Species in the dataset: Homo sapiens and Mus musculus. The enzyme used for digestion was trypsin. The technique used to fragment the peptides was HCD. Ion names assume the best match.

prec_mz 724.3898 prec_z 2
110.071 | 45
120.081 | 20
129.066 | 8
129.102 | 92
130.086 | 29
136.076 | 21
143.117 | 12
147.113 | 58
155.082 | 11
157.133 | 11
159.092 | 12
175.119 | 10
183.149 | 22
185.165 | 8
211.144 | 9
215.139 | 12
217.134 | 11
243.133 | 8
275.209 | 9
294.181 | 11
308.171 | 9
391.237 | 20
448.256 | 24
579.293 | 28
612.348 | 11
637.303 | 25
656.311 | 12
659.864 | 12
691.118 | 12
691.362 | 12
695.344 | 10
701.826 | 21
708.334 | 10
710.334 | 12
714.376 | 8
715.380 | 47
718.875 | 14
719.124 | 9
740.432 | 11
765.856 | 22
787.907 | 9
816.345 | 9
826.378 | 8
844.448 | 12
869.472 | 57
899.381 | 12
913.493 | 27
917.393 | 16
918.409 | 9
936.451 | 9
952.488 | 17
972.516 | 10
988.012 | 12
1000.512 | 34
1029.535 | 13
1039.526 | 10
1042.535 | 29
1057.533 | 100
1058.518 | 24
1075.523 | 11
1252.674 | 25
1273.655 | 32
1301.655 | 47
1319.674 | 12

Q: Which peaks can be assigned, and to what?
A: 147.113 (y1), 294.181 (y2), 391.237 (y3), 448.256 (y4), 579.293 (y5), 708.334 (y6), 936.451 (y8), 659.864 (y11++), 243.133 (b2), 740.432 (b6), 869.472 (b7), 1000.512 (b8), 1057.533 (b9), 1301.655 (b11), 129.102 (y1-H2O), 130.086 (y1-NH3), 1075.523 (y9-NH3), 1039.526 (b9-H2O), 215.139 (a2), 972.516 (a8), 1029.535 (a9), 1273.655 (a11), 715.380 (parent-H2O++), 155.082 (int GP), 120.081 (F immonium)

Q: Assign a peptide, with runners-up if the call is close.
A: {"ELIREVEMGPFK": "probable, 90%"}
Probable second peptide in the scan: VAHSFNC(+57.02)TPIEGMLSHQLK (3+, m/z 723.69): 308.171 (b3), 612.348 (y5), 656.311 (b6), 816.345 (b7), 913.493 (y8), 917.393 (b8), 1042.535 (y9), 1252.674 (y11)